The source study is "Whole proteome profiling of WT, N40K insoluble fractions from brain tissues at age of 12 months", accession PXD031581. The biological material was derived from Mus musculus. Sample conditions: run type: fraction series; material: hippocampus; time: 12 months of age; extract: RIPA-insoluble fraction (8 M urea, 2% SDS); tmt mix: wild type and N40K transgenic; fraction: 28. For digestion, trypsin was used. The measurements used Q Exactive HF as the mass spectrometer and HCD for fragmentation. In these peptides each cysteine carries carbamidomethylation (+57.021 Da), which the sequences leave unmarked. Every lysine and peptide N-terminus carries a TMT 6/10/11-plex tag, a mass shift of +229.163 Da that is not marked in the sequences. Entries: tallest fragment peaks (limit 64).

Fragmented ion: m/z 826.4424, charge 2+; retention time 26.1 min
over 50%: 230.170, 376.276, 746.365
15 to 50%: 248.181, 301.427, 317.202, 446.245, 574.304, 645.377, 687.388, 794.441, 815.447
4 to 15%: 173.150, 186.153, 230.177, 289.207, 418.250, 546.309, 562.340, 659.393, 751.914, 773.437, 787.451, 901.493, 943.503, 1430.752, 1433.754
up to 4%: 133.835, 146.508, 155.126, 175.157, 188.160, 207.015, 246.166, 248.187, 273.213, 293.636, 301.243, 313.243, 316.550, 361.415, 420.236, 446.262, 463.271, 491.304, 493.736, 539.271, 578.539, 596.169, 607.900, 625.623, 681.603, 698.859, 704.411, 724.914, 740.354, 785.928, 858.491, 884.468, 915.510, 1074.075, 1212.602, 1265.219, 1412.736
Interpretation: SEQIQQM(ox)ADK
Posterior probability: 99%
Modified residues: oxidation on M7
Molecular formula: C63[13C]8H120N16[15N]2O24S
Calculated mass: 1650.8653 Da
Error: +3.0 ppm
Share of listed intensity explained: 63%
Cleavages seen: 9 of 9
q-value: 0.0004
Protein match: Citron Rho-interacting kinase (Cit, P49025)
Neutral mass: 1650.870 Da
Labelled peaks: 230.170 (whole tag) | 289.207 (a1) | 317.202 (b1) | 376.276 (y1) | 418.250 (a2) | 446.245 (b2) | 491.304 (y2) | 546.309 (a3) | 562.340 (y3) | 574.304 (b3) | 645.377 (y4-CH4SO) | 659.393 (a4) | 687.388 (b4) | 773.437 (y5-CH4SO) | 787.451 (a5) | 794.441 (parent-CH4SO^2) | 815.447 (b5) | 901.493 (y6-CH4SO) | 915.510 (a6) | 943.503 (b6) | 1212.602 (b9-CH4SO)